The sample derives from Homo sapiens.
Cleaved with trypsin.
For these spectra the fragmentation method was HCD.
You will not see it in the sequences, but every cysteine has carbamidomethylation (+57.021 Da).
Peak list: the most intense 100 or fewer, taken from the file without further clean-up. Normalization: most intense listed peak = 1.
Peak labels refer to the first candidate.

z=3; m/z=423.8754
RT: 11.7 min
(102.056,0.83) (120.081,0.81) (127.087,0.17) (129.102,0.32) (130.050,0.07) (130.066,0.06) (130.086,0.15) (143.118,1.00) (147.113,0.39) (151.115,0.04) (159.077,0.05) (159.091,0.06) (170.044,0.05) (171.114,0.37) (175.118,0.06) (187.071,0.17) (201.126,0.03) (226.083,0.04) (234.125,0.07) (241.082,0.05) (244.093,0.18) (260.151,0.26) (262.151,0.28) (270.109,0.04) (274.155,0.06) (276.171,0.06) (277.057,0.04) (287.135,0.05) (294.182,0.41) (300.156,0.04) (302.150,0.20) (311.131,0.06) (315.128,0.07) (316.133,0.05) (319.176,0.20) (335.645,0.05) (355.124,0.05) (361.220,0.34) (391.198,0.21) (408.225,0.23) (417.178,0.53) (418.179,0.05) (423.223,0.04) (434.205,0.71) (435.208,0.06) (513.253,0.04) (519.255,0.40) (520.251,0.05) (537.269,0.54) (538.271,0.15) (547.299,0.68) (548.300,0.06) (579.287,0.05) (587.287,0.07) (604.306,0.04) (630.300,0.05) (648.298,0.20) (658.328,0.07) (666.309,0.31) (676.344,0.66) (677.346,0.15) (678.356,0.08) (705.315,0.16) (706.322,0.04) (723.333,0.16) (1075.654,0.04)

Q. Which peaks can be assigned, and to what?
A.
m/z 147.113: y(1)
m/z 294.182: y(2)
m/z 408.225: y(3)
m/z 537.269: y(4)
m/z 666.309: y(5)
m/z 723.333: y(6)
m/z 319.176: b(2)
m/z 434.205: b(3)
m/z 604.306: b(5)
m/z 129.102: y(1)-H2O
m/z 130.086: y(1)-NH3
m/z 276.171: y(2)-H2O
m/z 391.198: y(3)-NH3
m/z 519.255: y(4)-H2O
m/z 648.298: y(5)-H2O
m/z 705.315: y(6)-H2O
m/z 302.150: b(2)-NH3
m/z 417.178: b(3)-NH3
m/z 587.287: b(5)-NH3
m/z 143.118: LG-CO internal
m/z 159.077: GE-CO internal
m/z 171.114: LG internal
m/z 187.071: GE internal
m/z 226.083: EN-H2O internal
m/z 244.093: EN internal
m/z 300.156: LGE internal
m/z 102.056: E immonium
m/z 120.081: F immonium
m/z 418.179: b(3)-NH3 isotope
m/z 435.208: b(3) isotope
m/z 538.271: y(4) isotope
m/z 706.322: y(6)-H2O isotope

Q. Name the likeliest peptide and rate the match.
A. [Carbamyl]-FKDLGEENFK (prob. 0.99)

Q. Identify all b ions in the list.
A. b2, b3 and b5.